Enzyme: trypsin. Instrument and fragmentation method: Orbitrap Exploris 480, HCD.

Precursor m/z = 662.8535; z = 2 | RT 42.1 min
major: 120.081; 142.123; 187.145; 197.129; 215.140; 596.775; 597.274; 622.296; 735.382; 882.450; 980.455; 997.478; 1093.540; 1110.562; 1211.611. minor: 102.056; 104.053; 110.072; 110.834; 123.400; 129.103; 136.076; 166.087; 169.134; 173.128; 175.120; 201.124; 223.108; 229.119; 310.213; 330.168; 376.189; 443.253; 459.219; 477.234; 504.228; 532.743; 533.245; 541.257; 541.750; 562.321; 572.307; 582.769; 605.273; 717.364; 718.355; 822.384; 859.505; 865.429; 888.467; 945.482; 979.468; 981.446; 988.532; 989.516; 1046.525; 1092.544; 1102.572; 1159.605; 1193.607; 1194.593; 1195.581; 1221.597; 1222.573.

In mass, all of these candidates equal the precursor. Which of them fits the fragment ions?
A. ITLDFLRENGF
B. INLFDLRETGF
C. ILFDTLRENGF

Chosen: A (ITLDFLRENGF).

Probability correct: 0.99
Annotated peaks: 166.087 y1 | 223.108 y2 | 622.296 y5 | 735.382 y6 | 882.450 y7 | 997.478 y8 | 1110.562 y9 | 1211.611 y10 | 215.140 b2 | 443.253 b4 | 859.505 b7 | 1159.605 b10 | 605.273 y5-NH3 | 717.364 y6-H2O | 718.355 y6-NH3 | 865.429 y7-NH3 | 979.468 y8-H2O | 980.455 y8-NH3 | 1092.544 y9-H2O | 1093.540 y9-NH3 | 1193.607 y10-H2O | 1194.593 y10-NH3 | 197.129 b2-H2O | 310.213 b3-H2O | 572.307 b5-H2O | 187.145 a2 | 201.124 LD-CO internal | 229.119 LD internal | 330.168 TLD internal | 376.189 LDF internal | 477.234 TLDF internal | 102.056 Imm-E | 120.081 Imm-F